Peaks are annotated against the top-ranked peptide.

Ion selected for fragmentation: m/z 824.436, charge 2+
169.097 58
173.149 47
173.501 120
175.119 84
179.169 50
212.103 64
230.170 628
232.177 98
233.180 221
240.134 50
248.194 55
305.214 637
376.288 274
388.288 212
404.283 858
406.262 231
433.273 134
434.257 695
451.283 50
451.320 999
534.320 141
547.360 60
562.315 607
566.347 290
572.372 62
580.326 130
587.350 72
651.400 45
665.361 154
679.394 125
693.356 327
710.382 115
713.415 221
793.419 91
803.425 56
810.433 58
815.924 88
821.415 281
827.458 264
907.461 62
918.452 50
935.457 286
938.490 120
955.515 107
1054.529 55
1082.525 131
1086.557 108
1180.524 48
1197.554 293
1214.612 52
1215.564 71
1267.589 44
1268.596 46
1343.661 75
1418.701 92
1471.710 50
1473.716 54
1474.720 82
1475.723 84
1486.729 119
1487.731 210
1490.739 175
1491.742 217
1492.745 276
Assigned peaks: 451.320 [y1 +K(tmtpro)] | 566.347 [y2 +D] | 713.415 [y3 +F] | 827.458 [y4 +N] | 955.515 [y5 +Q] | 1086.557 [y6 +M] | 1214.612 [y7 +Q] | 434.257 [b1 +(tmtpro)-E] | 562.315 [b2 +Q] | 693.356 [b3 +M] | 821.415 [b4 +Q] | 935.457 [b5 +N] | 1082.525 [b6 +F] | 1197.554 [b7 +D] | 810.433 [y4-17] | 938.490 [y5-17] | 1180.524 [b7-17] | 406.262 [a1] | 534.320 [a2] | 665.361 [a3] | 793.419 [a4] | 907.461 [a5] | 1054.529 [a6] | 815.924 [parent-17(2+)] | 305.214 [tag ion]
Putative peptide: (tmtpro)-EQMQNFDK(tmtpro)
Confidence in the match: very strong, 99%
Also possible: none
Molecular formula: C59[13C]14H116N14[15N]4O22S
Explained intensity: 54%
Measured neutral mass: 1646.857 Da
Order taken from the database: none

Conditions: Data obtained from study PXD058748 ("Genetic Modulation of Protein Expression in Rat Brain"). Taxon: Rattus norvegicus. Conditions of this sample: material: whole brain. Enzyme: trypsin. The instrument was Orbitrap Fusion, and the fragmentation method was HCD.